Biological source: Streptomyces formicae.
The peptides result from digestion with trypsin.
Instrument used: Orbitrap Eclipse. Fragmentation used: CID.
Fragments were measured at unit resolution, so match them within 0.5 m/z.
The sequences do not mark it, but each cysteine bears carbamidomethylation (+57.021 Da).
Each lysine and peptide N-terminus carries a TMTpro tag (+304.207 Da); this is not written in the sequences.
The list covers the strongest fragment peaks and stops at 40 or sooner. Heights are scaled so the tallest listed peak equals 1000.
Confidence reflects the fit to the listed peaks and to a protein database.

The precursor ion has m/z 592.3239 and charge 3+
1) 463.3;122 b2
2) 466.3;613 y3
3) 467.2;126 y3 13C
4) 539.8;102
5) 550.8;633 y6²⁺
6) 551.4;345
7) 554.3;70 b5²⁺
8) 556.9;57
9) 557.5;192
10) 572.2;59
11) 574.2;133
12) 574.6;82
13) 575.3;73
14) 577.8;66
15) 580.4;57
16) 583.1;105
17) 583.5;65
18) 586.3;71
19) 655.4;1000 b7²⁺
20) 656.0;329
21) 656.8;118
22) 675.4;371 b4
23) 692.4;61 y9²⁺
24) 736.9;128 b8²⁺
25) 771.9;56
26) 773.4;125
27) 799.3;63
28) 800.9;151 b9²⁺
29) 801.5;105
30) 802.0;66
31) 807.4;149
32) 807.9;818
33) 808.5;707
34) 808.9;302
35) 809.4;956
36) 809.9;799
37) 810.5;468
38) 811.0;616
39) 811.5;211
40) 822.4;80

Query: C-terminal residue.
R, that is, arginine.

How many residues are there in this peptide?
Length: 10 residues.

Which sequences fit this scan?
SAPDKSDYQR
Confidence in the match: almost certain, 99%
Alternative assignments: nothing close

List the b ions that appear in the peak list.
b2, b4, b5, b7, b8 and b9.

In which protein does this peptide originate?
Protein serine/threonine kinase (KY5_4700, A0A291QDS2), residues 685 to 694.

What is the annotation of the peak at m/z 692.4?
At m/z 692.4 the ion is y9²⁺, which denotes the last 9 residues (APDKSDYQR), charge 2+.